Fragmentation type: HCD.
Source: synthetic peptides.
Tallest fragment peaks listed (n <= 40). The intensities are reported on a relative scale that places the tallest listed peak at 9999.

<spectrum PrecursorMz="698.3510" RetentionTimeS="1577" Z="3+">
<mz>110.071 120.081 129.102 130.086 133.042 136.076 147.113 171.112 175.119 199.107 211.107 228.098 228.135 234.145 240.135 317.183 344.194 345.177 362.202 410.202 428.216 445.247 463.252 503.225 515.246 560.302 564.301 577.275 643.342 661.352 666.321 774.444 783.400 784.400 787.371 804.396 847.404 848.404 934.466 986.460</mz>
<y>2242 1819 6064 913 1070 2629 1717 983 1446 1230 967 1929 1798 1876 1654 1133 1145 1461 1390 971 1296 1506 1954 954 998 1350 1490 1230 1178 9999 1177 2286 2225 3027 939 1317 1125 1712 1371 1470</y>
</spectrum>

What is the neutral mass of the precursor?
2092.031 Da = 3 × (m/z − 1.00728).

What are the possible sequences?
* VQKGGYNGLNQC(+57.02)LPTTQSK, probability 99%

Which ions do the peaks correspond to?
y1-H2O+ 129.102, y1-NH3+ 130.086, imm(C(cam)) 133.042, imm(Y) 136.076, y1+ 147.113, internal-GL 171.112, internal-PT 199.107, b2-NH3+ 211.107, b2+ 228.135, y2+ 234.145, y3-H2O+ 344.194, y3-NH3+ 345.177, y3+ 362.202, internal-PTTQ 428.216, y4-H2O+ 445.247, y4+ 463.252, internal-PTTQS 515.246, y5+ 564.301, y6-H2O+ 643.342, y6+ 661.352, y7+ 774.444, b8-NH3+ 787.371, b8+ 804.396, y8+ 934.466

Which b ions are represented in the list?
b2 and b8.

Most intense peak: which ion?
Identity of m/z 661.352: y6+ - the last 6 residues (PTTQSK), charge 1+.

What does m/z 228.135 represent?
The peak at m/z 228.135 is assigned to b2+, which represents the first 2 residues (VQ), charge 1+.

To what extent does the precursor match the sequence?
The deviation from the calculated m/z of 698.3530 is -2.8 ppm.